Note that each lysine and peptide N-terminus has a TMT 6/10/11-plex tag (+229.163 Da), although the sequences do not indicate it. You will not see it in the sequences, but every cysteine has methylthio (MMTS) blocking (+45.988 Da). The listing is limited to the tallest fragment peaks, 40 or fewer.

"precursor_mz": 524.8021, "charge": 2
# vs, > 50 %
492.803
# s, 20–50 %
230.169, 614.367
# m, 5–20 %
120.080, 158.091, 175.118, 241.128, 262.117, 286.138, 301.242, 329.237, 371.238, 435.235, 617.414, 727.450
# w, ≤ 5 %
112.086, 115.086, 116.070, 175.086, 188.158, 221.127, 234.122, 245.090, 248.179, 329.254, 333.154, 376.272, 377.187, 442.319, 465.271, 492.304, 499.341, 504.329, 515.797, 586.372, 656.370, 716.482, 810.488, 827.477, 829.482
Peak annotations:
* 175.12 = y1
* 435.24 = y3
* 329.24 = b1
* 442.32 = b2
* 499.34 = b3
* 614.37 = b4
* 727.45 = b5
* 158.09 = y1-NH3
* 371.24 = y3-CH4SO
* 656.37 = y6-CH4SO
* 810.49 = b6-CH4SO
* 301.24 = a1
* 586.37 = a4
* 492.80 = prec-CH4SO^2
* 515.80 = prec-H2O^2
* 286.14 = internal-LGD
* 112.09 = R-NH3 immonium
* 230.17 = whole tag
Sequence: VLGDLM(ox)R
Probability: 0.99
Competing matches: none in contention
Elemental formula: C42[13C]4H82N11[15N]O13S
Theoretical neutral mass: 1047.5950 Da
Precursor error: -5.1 ppm
Share of listed intensity explained: 79%
Observed mass: 1047.590 Da
Order not shown by the fragments: none

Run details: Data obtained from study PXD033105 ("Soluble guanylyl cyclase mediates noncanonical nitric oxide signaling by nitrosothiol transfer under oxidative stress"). Organisms in this study: Mus musculus and Rattus norvegicus. The proteins had been digested by trypsin. The experiment used Q Exactive HF as its mass spectrometer.